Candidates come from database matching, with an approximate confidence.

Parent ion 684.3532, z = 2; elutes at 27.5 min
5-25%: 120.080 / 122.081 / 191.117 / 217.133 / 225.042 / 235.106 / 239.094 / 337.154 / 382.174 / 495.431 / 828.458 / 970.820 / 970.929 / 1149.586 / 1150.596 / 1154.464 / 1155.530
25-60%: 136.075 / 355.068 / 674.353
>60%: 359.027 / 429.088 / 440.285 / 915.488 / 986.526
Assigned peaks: 440.285 y4+, 828.458 y8+, 915.488 y9+ +S, 986.526 y10+ +A, 1149.586 y11+ +Y, 382.174 b3+ +AFY, 191.117 a2+, 235.106 internal YA, 120.080 imm. F, 136.075 imm. Y, 1150.596 y11+ isotope
Proposed peptides:
1. AFYASGSPFPPVK	probable, 90%
Mods: none
Theoretical neutral mass: 1366.6921 Da
Precursor error: -0.2 ppm
Bonds covered: 5 of 12
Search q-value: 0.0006
Taxon: Spironucleus salmonicida

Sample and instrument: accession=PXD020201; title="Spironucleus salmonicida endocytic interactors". Sample organism: Spironucleus salmonicida. The sample: extract: native anti-HA co-immunoprecipitation eluate. The peptides come from proteins digested with trypsin. For these measurements the instrument was Orbitrap Fusion Lumos.